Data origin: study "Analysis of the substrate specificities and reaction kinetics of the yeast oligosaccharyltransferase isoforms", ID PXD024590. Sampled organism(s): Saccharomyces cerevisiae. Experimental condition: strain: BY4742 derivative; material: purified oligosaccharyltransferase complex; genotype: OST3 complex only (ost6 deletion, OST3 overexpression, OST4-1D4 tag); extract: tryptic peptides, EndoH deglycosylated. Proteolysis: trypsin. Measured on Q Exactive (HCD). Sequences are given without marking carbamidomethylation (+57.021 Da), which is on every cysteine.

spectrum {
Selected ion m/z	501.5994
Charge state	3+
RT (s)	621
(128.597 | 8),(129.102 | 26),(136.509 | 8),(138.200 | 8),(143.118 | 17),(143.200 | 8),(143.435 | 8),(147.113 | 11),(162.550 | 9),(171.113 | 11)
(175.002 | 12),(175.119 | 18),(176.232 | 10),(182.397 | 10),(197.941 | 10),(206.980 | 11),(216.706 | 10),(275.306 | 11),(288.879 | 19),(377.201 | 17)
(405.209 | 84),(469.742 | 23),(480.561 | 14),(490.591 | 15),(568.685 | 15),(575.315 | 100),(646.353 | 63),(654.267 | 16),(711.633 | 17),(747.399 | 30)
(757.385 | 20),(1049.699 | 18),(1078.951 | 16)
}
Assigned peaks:
175.119 → y1 +R
405.209 → y3 +TE
575.315 → y5 +GI
646.353 → y6 +A
747.399 → y7 +T
129.102 → b2++ +KK
143.118 → internal GI-CO
171.113 → internal GI
Best match: KKEEGSPTAGITER
Probability correct: 0.90
Runners-up: none found
PTMs: none; Elemental formula: C62H107N19O24; Calculated mass: 1501.7736 Da; Precursor error: +1.8 ppm; Backbone bonds with an ion: 6 of 13; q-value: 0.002; Protein: Diacylglycerol O-acyltransferase 1 (DGA1, Q08650); Organism: Saccharomyces cerevisiae; Measured neutral mass: 1501.776 Da; Order taken from the database: E3-P7, G10-I11, T12-E13